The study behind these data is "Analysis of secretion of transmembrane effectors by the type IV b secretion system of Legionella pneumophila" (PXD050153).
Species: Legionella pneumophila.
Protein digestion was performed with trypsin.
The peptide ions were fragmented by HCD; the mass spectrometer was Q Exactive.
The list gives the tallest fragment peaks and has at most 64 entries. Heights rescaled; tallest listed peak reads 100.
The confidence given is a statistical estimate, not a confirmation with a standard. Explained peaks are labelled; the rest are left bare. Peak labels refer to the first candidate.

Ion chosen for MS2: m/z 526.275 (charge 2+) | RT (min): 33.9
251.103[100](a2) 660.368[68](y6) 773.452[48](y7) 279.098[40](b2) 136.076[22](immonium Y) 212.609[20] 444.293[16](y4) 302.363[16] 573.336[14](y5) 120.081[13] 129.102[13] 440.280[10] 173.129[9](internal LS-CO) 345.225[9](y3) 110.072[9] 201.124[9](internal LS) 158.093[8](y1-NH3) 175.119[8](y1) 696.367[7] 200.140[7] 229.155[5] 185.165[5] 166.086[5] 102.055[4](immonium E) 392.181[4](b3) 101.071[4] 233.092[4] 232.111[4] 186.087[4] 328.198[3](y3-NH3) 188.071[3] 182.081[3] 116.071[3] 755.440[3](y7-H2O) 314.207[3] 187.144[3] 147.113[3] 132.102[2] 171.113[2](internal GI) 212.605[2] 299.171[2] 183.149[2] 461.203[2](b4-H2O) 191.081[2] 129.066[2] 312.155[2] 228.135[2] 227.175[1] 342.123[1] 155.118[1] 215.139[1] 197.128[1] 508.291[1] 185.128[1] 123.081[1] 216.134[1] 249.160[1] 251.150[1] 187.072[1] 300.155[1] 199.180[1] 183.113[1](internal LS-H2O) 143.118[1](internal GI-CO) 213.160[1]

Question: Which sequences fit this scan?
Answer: DYLSEVGIR, almost certain, 99%

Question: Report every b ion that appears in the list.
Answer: b2 and b3.